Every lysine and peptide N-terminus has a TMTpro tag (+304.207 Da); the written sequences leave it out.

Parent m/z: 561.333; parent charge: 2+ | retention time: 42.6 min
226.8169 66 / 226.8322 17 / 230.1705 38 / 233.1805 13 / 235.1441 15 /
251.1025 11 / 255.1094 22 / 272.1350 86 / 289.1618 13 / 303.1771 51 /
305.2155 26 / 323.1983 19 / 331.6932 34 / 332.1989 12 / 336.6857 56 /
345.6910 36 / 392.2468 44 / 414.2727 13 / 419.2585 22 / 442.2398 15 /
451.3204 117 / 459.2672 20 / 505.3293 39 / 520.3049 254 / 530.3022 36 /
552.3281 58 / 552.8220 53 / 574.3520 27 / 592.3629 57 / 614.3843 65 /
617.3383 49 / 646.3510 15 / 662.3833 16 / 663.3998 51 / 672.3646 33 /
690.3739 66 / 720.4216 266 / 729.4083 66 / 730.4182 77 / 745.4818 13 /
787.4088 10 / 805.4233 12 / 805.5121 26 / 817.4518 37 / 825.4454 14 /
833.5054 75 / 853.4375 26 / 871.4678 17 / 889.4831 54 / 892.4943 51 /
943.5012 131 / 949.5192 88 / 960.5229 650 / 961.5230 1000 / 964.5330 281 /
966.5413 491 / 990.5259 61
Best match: SLSAGINR (near certain)
PTMs: only the fixed ones | Chemical formula: C41[13C]7H85N13[15N]2O15 | Monoisotopic mass: 1120.6525 Da | Bond coverage: 6 of 7 | Taxon: Bdellovibrio bacteriovorus | Measured neutral mass: 1120.651 Da | Residues whose order the peaks leave open: N7-R8
Marked peaks: y(2)-17 = 272.1350 | y(2) = 289.1618 | tag ion = 305.2155 | b(1) = 392.2468 | y(4)-17 = 442.2398 | y(4) = 459.2672 | b(2) = 505.3293 | y(5) = 530.3022 | precursor-18^2+ = 552.3281 | precursor-17^2+ = 552.8220 | b(3)-18 = 574.3520 | b(3) = 592.3629 | y(6) = 617.3383 | b(4) = 663.3998 | b(5) = 720.4216 | y(7) = 730.4182 | a(6) = 805.5121 | b(6) = 833.5054

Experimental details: The sample is from Bdellovibrio bacteriovorus HD100. Conditions of this sample: strain: HD100 and K-12 MG1655; material: cell pellet; genotype: wild type; medium: Ca/HEPES buffer. Protease used: trypsin. Spectra from Orbitrap Fusion Lumos.